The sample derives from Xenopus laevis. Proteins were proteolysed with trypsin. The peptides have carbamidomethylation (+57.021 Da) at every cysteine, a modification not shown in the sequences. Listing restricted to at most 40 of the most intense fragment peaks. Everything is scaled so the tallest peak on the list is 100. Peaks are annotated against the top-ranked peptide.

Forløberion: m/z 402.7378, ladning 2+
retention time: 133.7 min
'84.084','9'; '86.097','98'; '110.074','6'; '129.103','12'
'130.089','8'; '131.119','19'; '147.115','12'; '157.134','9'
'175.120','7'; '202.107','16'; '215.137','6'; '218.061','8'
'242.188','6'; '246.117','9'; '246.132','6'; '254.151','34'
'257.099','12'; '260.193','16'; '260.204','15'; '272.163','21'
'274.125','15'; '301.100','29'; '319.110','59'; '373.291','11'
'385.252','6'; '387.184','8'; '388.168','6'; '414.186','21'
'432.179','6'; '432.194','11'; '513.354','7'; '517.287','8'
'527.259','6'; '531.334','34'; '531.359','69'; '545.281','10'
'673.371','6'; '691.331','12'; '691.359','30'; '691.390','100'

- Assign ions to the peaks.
  y1 +K (147.115), y2 +L (260.204), y3 +L (373.291), y5 +GT (531.359), y6 +C (691.390), b2 +LC (274.125), b4 +GT (432.194), b5 +L (545.281), y1-H2O (129.103), y1-NH3 (130.089), y2-H2O (242.188), y5-H2O (513.354), y6-H2O (673.371), b4-H2O (414.186), a2 (246.132), a5 (517.287), int(TL) (215.137), int(CG) (218.061), int(GTL-H2O) (254.151), int(GTL) (272.163), int(CGT-H2O) (301.100), int(CGT) (319.110), int(GTLL) (385.252), immonium K-NH3 (84.084), immonium L/I (86.097)

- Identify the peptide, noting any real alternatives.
  #1 LCGTLLK (99%)